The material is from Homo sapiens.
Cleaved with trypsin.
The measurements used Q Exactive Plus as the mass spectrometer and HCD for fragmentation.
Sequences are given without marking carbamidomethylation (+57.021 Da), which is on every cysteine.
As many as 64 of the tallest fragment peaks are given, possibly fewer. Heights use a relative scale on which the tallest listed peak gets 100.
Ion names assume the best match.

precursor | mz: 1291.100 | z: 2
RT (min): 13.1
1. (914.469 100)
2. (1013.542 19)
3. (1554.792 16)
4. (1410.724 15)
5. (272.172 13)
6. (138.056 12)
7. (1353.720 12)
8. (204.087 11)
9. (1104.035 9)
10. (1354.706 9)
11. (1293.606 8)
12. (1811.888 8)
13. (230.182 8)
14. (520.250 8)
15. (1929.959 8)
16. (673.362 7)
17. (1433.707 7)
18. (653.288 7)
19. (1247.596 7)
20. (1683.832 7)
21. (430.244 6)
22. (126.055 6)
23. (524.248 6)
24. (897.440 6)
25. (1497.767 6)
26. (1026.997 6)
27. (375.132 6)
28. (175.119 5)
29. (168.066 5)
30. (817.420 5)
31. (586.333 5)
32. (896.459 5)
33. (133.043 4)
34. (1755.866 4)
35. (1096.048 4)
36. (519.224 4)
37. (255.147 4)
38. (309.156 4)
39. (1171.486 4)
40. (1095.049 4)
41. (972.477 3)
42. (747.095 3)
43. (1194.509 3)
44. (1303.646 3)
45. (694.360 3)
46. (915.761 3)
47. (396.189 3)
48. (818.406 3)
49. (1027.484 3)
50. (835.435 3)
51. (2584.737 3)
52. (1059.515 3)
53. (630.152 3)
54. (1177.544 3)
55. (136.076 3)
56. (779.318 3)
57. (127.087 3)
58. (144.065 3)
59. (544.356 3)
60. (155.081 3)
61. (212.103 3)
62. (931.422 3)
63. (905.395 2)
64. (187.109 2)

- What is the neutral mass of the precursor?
  2580.185 Da, obtained as 2 × (m/z − 1.00728).

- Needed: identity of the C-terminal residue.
  R (arginine).

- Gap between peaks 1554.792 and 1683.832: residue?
  The step is 129.040; glutamate (E) has residue mass 129.043 and matches it.

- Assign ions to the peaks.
  PG-CO internal 127.087
imm C(cam) 133.043
PG internal 155.081
y1+ 175.119
a2+ 187.109
GPG internal 212.103
y2-NH3+ 255.147
y2+ 272.172
PGPG internal 309.156
b3+ 375.132
PGPGS internal 396.189
y4+ 430.244
y6+ 586.333
y7+ 673.362
y9+ 817.420
y10-H2O+ 896.459
y10-NH3+ 897.440
y10+ 914.469
y11+ 1013.542
y24++ 1026.997
y26-H2O++ 1095.049
y26++ 1104.035
b13+ 1171.486
y15+ 1353.720
y16+ 1410.724
y17+ 1497.767
y18+ 1554.792
y19+ 1683.832
y21+ 1811.888

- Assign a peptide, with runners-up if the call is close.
  VDCPGPGSGAEGSGPGSVVPGSSGVGTPR
How sure: very high, 99%

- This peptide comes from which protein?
  Transcription initiation factor TFIID subunit 4 (TAF4, O00268), residues 1020 to 1048.

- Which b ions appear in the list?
  b3 and b13.

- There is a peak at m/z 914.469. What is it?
  Ion y10+ is the peak at m/z 914.469: the last 10 residues (PGSSGVGTPR), charge 1+.

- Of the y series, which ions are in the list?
  y1, y2, y4, y6, y7, y9, y10, y11, y15, y16, y17, y18, y19, y21, y24 and y26.